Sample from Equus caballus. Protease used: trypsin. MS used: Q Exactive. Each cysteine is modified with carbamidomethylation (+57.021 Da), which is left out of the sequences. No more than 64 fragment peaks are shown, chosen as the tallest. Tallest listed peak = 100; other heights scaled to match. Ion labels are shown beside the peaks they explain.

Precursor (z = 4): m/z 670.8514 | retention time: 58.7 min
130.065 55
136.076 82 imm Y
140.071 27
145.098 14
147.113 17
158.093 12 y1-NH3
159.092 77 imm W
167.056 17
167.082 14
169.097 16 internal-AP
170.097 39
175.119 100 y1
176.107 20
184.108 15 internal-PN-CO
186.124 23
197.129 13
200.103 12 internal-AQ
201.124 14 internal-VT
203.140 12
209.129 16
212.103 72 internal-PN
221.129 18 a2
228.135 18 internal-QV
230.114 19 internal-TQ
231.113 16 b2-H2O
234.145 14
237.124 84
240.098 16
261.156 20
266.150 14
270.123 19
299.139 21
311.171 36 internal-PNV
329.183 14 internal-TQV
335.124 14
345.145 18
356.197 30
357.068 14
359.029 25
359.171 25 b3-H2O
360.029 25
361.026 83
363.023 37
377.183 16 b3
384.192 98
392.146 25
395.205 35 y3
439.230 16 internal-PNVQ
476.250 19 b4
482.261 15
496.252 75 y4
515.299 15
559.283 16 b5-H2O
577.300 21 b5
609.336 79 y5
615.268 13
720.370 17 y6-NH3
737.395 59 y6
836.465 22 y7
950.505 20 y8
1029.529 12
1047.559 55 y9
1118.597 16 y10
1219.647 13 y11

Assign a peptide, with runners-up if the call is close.
* FTQVTPTSLTAQWTAPNVQLTGYR [very high, 99%]